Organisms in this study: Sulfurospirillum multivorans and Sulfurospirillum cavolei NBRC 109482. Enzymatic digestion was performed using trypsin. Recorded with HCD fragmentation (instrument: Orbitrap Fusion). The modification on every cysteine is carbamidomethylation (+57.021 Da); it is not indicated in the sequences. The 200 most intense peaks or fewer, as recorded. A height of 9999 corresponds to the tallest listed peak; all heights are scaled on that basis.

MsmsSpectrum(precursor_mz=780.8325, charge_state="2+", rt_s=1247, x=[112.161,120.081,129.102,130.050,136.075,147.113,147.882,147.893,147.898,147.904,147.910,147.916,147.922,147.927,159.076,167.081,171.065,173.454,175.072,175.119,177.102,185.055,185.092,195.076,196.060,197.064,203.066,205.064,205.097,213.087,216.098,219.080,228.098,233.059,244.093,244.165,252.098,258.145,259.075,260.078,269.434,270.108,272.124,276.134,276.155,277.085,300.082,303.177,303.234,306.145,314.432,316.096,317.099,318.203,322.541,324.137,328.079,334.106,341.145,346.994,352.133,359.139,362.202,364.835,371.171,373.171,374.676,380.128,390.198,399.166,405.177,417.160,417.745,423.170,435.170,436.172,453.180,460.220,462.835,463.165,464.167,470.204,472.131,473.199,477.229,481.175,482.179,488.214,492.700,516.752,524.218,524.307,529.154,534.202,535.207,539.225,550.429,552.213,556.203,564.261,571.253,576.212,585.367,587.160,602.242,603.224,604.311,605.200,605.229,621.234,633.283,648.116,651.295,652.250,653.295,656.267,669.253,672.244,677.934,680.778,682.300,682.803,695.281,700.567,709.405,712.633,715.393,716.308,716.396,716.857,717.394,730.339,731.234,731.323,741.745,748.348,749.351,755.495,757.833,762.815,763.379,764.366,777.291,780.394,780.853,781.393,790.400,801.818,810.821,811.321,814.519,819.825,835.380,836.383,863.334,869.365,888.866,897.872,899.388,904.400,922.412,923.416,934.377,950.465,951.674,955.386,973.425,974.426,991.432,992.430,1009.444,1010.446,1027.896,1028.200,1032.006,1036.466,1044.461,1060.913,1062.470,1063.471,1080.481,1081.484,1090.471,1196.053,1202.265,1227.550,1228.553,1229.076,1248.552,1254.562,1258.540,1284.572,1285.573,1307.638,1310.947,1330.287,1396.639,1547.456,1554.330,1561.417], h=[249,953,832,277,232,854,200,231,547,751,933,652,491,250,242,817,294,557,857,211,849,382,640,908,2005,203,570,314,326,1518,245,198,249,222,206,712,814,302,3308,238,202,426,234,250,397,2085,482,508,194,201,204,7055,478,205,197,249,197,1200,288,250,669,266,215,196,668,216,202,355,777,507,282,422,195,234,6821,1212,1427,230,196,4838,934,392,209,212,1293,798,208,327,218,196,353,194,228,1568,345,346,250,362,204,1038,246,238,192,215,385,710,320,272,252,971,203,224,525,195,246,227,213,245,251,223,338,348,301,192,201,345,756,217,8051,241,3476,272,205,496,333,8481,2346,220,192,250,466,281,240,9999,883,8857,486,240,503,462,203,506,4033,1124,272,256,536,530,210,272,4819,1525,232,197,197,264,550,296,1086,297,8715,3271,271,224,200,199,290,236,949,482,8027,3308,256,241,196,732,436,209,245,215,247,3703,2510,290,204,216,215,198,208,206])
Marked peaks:
y1 +K: 147.113
y2 +E: 276.155
y3 +N: 390.198
y4 +S: 477.229
y5 +S: 564.261
y6 +S: 651.295
y7 +P: 748.348
y7++: 374.676
y8 +S: 835.380
y9 +S: 922.412
y10 +S: 1009.444
y11 +A: 1080.481
y12 +F: 1227.550
y13 +G: 1284.572
y14++ +M[+15.9949]: 716.308
b2 +EM[+15.9949]: 277.085
b3 +G: 334.106
b4 +F: 481.175
b5 +A: 552.213
y1-H2O: 129.102
y2-H2O: 258.145
y3-NH3: 373.171
y6-H2O: 633.283
y7-H2O: 730.339
y7-NH3: 731.323
y9-H2O: 904.400
y10-H2O: 991.432
y11-H2O: 1062.470
b2-CH4SO: 213.087
b2-H2O: 259.075
b3-CH4SO: 270.108
b3-H2O: 316.096
b4-H2O: 463.165
b5-CH4SO: 488.214
b5-H2O: 534.202
b6-H2O: 621.234
a4: 453.180
a5: 524.218
int(AS): 159.076
int(SP-H2O): 167.081
int(SS): 175.072
int(GF-CO): 177.102
int(SP): 185.092
int(M[+15.9949]G): 205.064
int(GF): 205.097
int(NE-CO): 216.098
int(NE): 244.093
int(SSP): 272.124
int(GFA): 276.134
int(FAS): 306.145
int(M[+15.9949]GF): 352.133
int(M[+15.9949]GFA): 423.170
int(PSSSN): 473.199
int(PSSSNE): 602.242
immonium F: 120.081
b2-H2O 13C: 260.078
b3-H2O 13C: 317.099
b4-H2O 13C: 464.167
b4 13C: 482.179
b5-H2O 13C: 535.207
y7 13C: 749.351
y8 13C: 836.383
y9 13C: 923.416
y10-H2O 13C: 992.430
y10 13C: 1010.446
y11-H2O 13C: 1063.471
y11 13C: 1081.484
y12 13C: 1228.553
y13 13C: 1285.573
Sequence: EM[+15.9949]GFASSSPSSSNEK (90%)
Modifications: oxidation on M2
Theoretical neutral mass: 1559.6410 Da
Precursor error: +6.1 ppm
Matched intensity: 56%
Bond coverage: 14 of 14
Protein's organism: Sulfurospirillum multivorans
Stretches of unproven order: none